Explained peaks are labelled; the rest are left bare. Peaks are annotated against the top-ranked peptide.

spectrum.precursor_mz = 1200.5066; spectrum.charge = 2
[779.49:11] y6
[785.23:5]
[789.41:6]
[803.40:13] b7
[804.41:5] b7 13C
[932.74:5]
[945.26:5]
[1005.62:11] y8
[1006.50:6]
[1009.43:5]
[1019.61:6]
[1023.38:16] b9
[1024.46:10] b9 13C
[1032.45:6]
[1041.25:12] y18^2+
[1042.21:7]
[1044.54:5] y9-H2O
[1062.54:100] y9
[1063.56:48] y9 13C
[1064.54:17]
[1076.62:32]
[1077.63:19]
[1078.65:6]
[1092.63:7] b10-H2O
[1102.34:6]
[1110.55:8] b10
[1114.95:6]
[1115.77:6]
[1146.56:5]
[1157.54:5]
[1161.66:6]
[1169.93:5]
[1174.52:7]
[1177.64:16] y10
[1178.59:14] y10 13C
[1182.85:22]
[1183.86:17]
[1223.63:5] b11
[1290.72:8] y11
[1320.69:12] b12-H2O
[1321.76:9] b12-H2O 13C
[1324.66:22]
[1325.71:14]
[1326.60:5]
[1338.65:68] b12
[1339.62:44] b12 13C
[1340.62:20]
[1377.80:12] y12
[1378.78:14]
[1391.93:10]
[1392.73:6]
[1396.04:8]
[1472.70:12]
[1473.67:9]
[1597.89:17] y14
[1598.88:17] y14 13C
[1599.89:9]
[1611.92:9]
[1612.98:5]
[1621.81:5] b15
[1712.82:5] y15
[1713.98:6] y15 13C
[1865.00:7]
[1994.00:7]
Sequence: ATFGC[+71.0371]HDGYSLDGPEEIEC[+57.0215]TK (confidence 0.70) / something else (confidence 0.30)
Observed mass: 2398.999 Da

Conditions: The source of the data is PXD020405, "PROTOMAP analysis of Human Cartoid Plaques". Taxon: Homo sapiens. 100 µg protein extract separated on 10% SDS-PAGE; each lane cut into 22 bands, in-gel trypsin digestion; label-free LC-MS/MS on LTQ or LTQ Orbitrap Velos. Recorded for this sample: material: carotid atherosclerotic plaque tissue; clinical group: carotid atherosclerosis; method: SDS-PAGE in-gel tryptic digest, label-free LC-MS/MS; fraction: gel band 1. Peptides were produced with trypsin as the protease. Fragmentation | CID. Fragment m/z values are accurate only to about 0.5.